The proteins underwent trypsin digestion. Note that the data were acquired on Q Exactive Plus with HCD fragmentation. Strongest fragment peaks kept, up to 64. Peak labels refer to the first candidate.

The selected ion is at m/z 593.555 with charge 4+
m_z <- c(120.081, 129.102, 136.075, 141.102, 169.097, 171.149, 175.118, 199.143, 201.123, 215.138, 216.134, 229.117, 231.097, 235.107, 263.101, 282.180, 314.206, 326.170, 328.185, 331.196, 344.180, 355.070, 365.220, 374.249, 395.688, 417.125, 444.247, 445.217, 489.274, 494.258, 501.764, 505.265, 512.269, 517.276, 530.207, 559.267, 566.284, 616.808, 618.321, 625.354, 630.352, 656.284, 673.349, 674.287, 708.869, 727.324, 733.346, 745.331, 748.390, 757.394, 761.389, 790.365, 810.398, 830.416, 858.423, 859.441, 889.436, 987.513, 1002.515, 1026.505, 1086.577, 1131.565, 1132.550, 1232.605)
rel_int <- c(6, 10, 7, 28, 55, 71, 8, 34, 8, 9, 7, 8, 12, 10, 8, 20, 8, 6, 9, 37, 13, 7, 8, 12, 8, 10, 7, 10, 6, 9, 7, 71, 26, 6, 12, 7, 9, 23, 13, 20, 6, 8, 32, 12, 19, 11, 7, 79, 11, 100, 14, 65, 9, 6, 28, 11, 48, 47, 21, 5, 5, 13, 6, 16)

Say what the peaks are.
175.118: y1, 374.249: y3, 489.274: y4, 618.321: y5, 733.346: y6, 790.365: y7, 395.688: y7^2, 889.436: y8, 445.217: y8^2, 1002.515: y9, 501.764: y9^2, 1131.565: y10, 566.284: y10^2, 1232.605: y11, 616.808: y11^2, 673.349: y12^2, 708.869: y13^2, 757.394: y14^2, 505.265: y14^3, 216.134: b2, 444.247: b4, 559.267: b5, 745.331: b7, 858.423: b8, 1026.505: b10, 748.390: y14-18^2, 656.284: b6-18, 727.324: b7-18, 141.102: PA-28 internal, 169.097: PA internal, 201.123: LD-28 internal, 215.138: LT internal, 229.117: LD internal, 231.097: TE internal, 282.180: AIP internal, 326.170: LTE-18 internal, 344.180: LTE internal, 417.125: DDDA internal, 512.269: PALTE internal, 625.354: PALTEI internal

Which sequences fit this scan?
SKLDDDAIPALTEIVGDEDKAR
Estimated probability: 99%

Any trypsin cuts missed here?
It contains 2, located after K2 and K20.

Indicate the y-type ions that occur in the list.
y1, y3, y4, y5, y6, y7, y8, y9, y10, y11, y12, y13 and y14.

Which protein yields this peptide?
Nucleolar protein 56 (AXG93_2415s1090, A0A176VUP9), residues 268 to 289.